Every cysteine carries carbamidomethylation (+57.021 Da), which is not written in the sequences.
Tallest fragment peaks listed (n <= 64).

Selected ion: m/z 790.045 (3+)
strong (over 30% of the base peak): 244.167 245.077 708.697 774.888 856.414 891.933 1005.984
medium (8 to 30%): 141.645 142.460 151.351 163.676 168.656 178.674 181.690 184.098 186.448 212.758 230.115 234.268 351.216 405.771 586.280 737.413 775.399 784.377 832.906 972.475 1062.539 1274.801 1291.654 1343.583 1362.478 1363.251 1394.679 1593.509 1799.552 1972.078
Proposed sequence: DEIK[Succinyl]AYGEGEEHEPVVEIPK
Certainty: 0.90
Could also be: none found
Modifications: succinylation on K4
Intensity explained: 55%
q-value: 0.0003
Neutral mass: 2367.113 Da
Order not fixed by the main ion series: D1-E2, G7-I18, P19-K20
Ions assigned: {"244.17": "y2", "774.89": "y14(2+)", "856.41": "y15(2+)", "891.93": "y16(2+)", "1005.98": "y17(2+)", "1062.54": "y18(2+)", "245.08": "b2", "586.28": "b4", "784.38": "p-17(3+)"}

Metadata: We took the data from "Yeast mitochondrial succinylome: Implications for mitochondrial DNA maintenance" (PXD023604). Taxon: Saccharomyces cerevisiae. Conditions of this sample: material: mitochondria (mitoplasts); genotype: wild type; extract: anti-succinyllysine enrichment. Digestion of the proteins employed trypsin. These are HCD spectra acquired on LTQ Orbitrap Elite.